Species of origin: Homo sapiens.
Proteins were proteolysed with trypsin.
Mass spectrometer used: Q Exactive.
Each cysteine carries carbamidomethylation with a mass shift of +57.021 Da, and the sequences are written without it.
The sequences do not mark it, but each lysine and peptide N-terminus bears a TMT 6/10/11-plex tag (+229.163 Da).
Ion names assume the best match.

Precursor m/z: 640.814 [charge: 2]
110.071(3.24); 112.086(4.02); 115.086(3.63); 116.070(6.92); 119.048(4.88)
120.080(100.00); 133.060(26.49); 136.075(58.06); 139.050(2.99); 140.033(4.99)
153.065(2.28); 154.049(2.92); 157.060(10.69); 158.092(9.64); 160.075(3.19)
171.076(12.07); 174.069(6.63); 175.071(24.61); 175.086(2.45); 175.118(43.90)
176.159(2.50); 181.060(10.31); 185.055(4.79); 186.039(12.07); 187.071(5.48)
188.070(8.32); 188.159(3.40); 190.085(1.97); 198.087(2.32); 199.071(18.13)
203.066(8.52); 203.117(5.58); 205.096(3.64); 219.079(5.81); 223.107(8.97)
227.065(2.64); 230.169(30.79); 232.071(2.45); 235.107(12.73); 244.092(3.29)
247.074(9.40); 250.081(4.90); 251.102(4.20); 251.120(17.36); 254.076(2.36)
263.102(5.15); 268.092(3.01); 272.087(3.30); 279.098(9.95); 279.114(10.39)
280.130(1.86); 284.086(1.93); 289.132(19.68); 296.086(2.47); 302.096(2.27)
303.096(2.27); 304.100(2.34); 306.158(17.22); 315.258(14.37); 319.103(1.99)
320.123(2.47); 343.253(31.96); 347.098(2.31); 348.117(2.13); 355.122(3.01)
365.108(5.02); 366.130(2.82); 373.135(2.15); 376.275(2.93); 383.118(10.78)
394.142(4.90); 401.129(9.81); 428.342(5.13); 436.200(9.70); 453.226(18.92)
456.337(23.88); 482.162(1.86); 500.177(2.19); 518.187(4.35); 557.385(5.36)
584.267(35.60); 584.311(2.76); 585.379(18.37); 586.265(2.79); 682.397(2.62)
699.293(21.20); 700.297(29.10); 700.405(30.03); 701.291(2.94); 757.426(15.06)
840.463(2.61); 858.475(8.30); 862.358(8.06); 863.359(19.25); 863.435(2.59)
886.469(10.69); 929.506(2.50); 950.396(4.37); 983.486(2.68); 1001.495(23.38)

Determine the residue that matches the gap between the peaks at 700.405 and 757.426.
Observed 57.021, residue mass 57.021, matched to glycine (G).

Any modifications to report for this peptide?
None.

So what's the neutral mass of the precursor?
The m/z less the proton mass (1.00728), all multiplied by 2, is 1279.613 Da.

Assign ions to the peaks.
y1 +N (133.060); y2 +F (280.130); b1 +L (343.253); b2 +L (456.337); b3 +E (585.379); b4 +D (700.405); b5 +G (757.426); b6 +E (886.469); b7 +D (1001.495); y2-NH3 (263.102); b4-H2O (682.397); b7-H2O (983.486); a1 (315.258); a2 (428.342); a3 (557.385); a6 (858.475); int EDG-H2O (284.086); int EDG (302.096); Imm-F (120.080); whole tag (230.169)

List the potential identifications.
LLEDGEDFN
Probability: 99%

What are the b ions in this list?
b1, b2, b3, b4, b5, b6 and b7.

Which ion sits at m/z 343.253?
m/z 343.253 represents b1, namely the first residue (L), charge 1+.

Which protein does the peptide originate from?
Keratin, type I cytoskeletal 18 (KRT18, P05783), residues 383 to 391.

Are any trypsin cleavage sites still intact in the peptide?
No missed cleavages.